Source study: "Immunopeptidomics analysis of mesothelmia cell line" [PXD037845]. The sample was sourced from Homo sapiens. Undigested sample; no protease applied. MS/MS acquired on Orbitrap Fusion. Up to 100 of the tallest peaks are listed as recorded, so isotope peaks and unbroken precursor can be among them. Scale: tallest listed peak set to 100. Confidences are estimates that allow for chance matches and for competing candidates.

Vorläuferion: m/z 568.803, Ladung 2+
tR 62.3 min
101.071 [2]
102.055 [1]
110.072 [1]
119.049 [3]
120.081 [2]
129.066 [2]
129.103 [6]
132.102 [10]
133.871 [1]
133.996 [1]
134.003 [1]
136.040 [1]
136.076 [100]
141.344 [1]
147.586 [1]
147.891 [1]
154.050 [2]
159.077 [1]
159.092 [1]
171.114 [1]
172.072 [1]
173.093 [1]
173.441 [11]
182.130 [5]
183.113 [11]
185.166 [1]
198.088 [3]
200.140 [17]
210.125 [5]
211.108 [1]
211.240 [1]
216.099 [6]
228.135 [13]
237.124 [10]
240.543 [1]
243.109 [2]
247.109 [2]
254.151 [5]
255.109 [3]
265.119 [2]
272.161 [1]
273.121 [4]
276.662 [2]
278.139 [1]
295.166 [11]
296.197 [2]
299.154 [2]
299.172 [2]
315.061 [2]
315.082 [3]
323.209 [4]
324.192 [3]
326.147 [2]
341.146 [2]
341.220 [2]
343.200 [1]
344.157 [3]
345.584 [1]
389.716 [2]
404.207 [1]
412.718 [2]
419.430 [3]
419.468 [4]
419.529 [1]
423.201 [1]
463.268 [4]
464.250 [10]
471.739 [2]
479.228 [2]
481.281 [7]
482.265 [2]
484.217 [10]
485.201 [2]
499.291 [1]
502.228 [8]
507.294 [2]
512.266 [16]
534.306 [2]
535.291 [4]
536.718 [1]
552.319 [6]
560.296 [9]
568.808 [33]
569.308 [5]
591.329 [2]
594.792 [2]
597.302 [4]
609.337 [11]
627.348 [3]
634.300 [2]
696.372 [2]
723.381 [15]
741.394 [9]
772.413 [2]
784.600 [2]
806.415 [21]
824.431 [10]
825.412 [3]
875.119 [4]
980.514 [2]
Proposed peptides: {"QVIGTAGNTYL": "very strong"}
Elemental formula: C50H81N13O17
Bonds covered: 7 of 10
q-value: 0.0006
From protein: Zinc finger and BTB domain-containing protein 20 (ZBTB20, Q9HC78)
Protein positions: 498-508
Observed mass: 1135.591 Da
Residues whose order the peaks leave open: Q1-V2, G4-T5, A6-G7
Explained peaks:
immonium Y 136.076
a2 200.140
b8-H2O 723.381
b2 228.135
y2 295.166
b7-H2O 609.337
b9-H2O 824.431
TY-CO internal 237.124
y1 132.102
b8 741.394
b5-H2O 481.281
b6-H2O 552.319
NT internal 216.099
IGT-H2O internal 254.151
b2-H2O 210.125
b3-H2O 323.209
GNT internal 273.121
NT-H2O internal 198.088
b9-NH3 825.412
GNT-H2O internal 255.109
TAGN internal 344.157
b3-NH3 324.192
b7 627.348
TY internal 265.119
b5-NH3 482.265
b3 341.220
AGN internal 243.109
a1 101.071
TY-H2O internal 247.109
AG internal 129.066
b5 499.291
IGTA internal 343.200
IGT internal 272.161
b2-NH3 211.108
GN internal 172.072
GT internal 159.077
IG internal 171.114
TA internal 173.093